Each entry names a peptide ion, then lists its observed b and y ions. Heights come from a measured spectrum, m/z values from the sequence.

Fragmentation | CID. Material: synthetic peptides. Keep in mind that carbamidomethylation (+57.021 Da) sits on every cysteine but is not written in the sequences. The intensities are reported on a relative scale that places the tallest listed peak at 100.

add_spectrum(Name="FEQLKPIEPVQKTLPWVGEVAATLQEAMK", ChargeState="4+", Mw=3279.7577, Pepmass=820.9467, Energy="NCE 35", moz=[278.153,303.649,349.190,405.177,428.750,446.234,478.233,479.942,481.752,493.271,513.624,518.261,531.287,541.798,551.319,583.670,591.332,595.808,606.292,624.319,645.696,646.356,655.361,673.853,678.719,697.726,700.710,719.376,733.733,740.740,743.409,766.893,769.932,773.763,797.442,809.098,826.475,846.793,854.804,856.493,871.961,875.001,879.144,891.460,892.498,922.485,935.185,959.537,962.498,968.041,978.199,985.535,986.532,1002.223,1017.575,1045.237,1046.085,1050.562,1061.566,1082.588,1100.096,1110.607,1148.622,1160.141,1181.656,1190.609,1195.660,1213.143,1231.178,1247.630,1281.702,1309.715,1318.212,1338.244,1382.259,1438.801], i=[4,2,5,2,3,2,15,3,3,3,2,4,2,1,2,2,8,3,33,2,4,9,7,8,20,11,7,29,7,75,6,6,11,100,66,17,39,4,21,9,6,14,4,54,23,11,14,7,45,30,38,18,10,79,57,1,67,8,9,4,7,77,2,19,9,1,8,2,3,2,3,3,2,6,1,2], ion=["y2","y5^2","y3","b3","b7^2","y8^2","y4","b12^3","y9^2","b8^2","b13^3","b4","y10^2","b9^2","b14^3","b15^3","b10^2","y11^2","y5","y12^2","b16^3","b5","b11^2","y13^2","b17^3","b18^3","y19^3","y6","y20^3","b19^3","b6","y14^2","b13^2","b20^3","b21^3","y22^3","b14^2","y23^3","b23^3","b7","y16^2","b15^2","y24^3","y8","b24^3","y17^2","b25^3","y26^3","y9","b16^2","b26^3","b8","y18^2","y27^3","b17^2","y28^3","b18^2","y19^2","y10","b9","y20^2","b19^2","y21^2","b20^2","b10","y11","b21^2","y22^2","b22^2","y12","b23^2","b11","y24^2","b24^2","y25^2","y26^2"])

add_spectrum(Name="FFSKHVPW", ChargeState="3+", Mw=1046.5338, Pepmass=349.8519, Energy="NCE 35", moz=[205.097,269.642,295.144,302.150,324.169,333.690,373.703,377.206,401.218,422.229,450.740,746.398], i=[5,4,10,16,2,1,2,76,3,4,100,2], ion=["y1","y4^2","b2","y2","b5^2","y5^2","b6^2","y6^2","y3","b7^2","y7^2","b6"])

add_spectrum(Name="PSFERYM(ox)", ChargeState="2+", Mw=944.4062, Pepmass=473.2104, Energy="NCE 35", moz=[166.053,185.092,329.117,332.160,381.168,390.687,424.684,461.203,485.218,614.260,617.304,761.329,780.367,848.361], i=[6,26,12,4,5,6,8,15,16,35,11,100,11,61], ion=["y1","b2","y2","b3","y5^2","b6^2","y6^2","b4","y3","y4","b5","y5","b6","y6"])

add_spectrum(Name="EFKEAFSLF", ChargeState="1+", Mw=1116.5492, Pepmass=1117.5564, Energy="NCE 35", moz=[405.213,534.256,605.293,713.350,752.361,839.393,841.445,952.477,988.514], i=[3,10,11,3,34,18,17,100,15], ion=["b3","b4","b5","y6","b6","b7","y7","b8","y8"])

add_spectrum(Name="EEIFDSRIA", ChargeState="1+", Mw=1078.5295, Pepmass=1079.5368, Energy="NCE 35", moz=[359.240,446.272,561.299,708.367,821.452,877.405,950.494,990.489], i=[2,100,3,2,49,36,24,16], ion=["y3","y4","y5","y6","y7","b7","y8","b8"])

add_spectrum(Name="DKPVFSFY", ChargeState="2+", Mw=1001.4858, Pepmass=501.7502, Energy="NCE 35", moz=[182.081,244.129,329.150,411.213,416.182,440.250,563.250,587.319,662.318,674.351,759.371,821.419], i=[41,17,24,9,23,25,27,34,1,24,69,100], ion=["y1","b2","y2","b7^2","y3","b4","y4","b5","y5","b6","y6","b7"])

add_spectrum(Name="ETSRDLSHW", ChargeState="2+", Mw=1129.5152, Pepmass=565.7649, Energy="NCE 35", moz=[205.097,342.156,429.188,450.720,463.720,474.231,501.244,542.272,589.258,657.299,702.342,789.374,926.433], i=[10,23,10,23,100,3,19,26,23,3,13,45,42], ion=["y1","y2","y3","y7^2","b8^2","b4","y8^2","y4","b5","y5","b6","b7","b8"])